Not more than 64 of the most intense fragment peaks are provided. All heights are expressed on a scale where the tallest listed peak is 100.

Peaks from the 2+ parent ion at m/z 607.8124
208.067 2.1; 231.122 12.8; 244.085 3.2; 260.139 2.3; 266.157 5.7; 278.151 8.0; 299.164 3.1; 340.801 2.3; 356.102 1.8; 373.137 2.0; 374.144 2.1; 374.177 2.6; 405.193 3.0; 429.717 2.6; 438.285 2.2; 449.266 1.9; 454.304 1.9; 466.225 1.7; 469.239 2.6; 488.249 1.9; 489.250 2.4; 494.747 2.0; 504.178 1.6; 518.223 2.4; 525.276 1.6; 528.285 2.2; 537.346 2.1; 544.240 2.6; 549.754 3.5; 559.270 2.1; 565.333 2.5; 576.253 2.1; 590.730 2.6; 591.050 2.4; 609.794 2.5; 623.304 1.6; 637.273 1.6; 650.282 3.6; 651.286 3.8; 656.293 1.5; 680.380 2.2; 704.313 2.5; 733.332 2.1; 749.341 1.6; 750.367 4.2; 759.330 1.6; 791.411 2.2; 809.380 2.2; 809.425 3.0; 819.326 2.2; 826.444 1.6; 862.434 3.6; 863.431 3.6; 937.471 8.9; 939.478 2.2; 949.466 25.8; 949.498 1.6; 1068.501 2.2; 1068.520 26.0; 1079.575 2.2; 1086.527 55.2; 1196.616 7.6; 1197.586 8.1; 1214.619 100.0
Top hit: KHSLVNEEMK (very high, 99%)
Error: -1.9 ppm; Matched intensity: 66%; Taxon: Flavobacterium johnsoniae
Peak labels:
* 266.157 = b(2)+
* 278.151 = y(2)+
* 373.137 = int. NEE
* 466.225 = y(8)-H2O++
* 469.239 = b(8)++
* 504.178 = int. NEEM
* 518.223 = y(4)-H2O+
* 650.282 = y(5)+
* 749.341 = y(6)+
* 791.411 = b(7)-NH3+
* 862.434 = y(7)+
* 863.431 = y(7)+ M+1
* 937.471 = b(8)+
* 949.466 = y(8)+
* 1068.520 = b(9)+
* 1086.527 = y(9)+
* 1214.619 = precursor+

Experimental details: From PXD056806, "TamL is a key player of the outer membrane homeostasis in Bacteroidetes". The sample was sourced from Flavobacterium johnsoniae. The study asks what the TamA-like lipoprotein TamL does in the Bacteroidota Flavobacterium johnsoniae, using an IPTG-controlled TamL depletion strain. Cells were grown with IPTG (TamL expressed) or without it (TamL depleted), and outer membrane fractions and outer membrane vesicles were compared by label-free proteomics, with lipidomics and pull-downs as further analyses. Sample details: medium: CYE medium. For digestion, trypsin was used. The instrument in this experiment was timsTOF Pro.